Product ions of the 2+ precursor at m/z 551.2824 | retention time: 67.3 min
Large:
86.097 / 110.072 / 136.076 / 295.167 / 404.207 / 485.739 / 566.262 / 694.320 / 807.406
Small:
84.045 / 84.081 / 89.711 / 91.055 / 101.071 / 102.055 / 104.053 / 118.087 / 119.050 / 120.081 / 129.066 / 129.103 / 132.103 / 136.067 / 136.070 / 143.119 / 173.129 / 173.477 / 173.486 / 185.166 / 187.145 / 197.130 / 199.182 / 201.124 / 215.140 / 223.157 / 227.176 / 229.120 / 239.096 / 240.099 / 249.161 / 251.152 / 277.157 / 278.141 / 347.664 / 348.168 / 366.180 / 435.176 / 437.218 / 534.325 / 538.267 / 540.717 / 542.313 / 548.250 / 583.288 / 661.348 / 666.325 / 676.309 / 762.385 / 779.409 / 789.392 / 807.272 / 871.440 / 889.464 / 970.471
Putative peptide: HLDAEQIYL
Conf.: 99%
Modifications: none | Chemical formula: C50H76N12O16 | Calculated monoisotopic mass: 1100.5502 Da | Bonds covered: 7 of 8 | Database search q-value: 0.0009 | Protein: Protein FAM227B (FAM227B, Q96M60) | Residues: 165-173 | Order not fixed by the main ion series: H1-L2
Peak labels: [(136.08, "imm(Y)"), (807.41, "b7+"), (86.10, "imm(L/I)"), (694.32, "b6+"), (295.17, "y2+"), (485.74, "b8++"), (404.21, "b7++"), (110.07, "imm(H)"), (566.26, "b5+"), (251.15, "b2+"), (970.47, "b8+"), (132.10, "y1+"), (84.05, "imm(E-H2O)"), (223.16, "a2+"), (437.22, "b4+"), (348.17, "b3-H2O+"), (779.41, "a7+"), (366.18, "b3+"), (101.07, "imm(Q)"), (347.66, "b6++"), (102.06, "imm(E)"), (538.27, "a5+"), (229.12, "int(LD)"), (789.39, "b7-H2O+"), (676.31, "b6-H2O+"), (277.16, "y2-H2O+"), (666.33, "a6+"), (201.12, "int(LD-CO)"), (548.25, "b5-H2O+")]

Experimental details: The sample is from Homo sapiens. Conditions of this sample: run type: fraction series; strain: SK-N-MC expressing HLA-A*02:01; material: cells; health: Ewing sarcoma; treatment: interferon gamma; dose: 100 IU/mL; time: 24 h; extract: HLA class I peptides (bb7.2 immunoprecipitation); fraction: 2. No protease was added before measurement. Acquired on Orbitrap Fusion with HCD.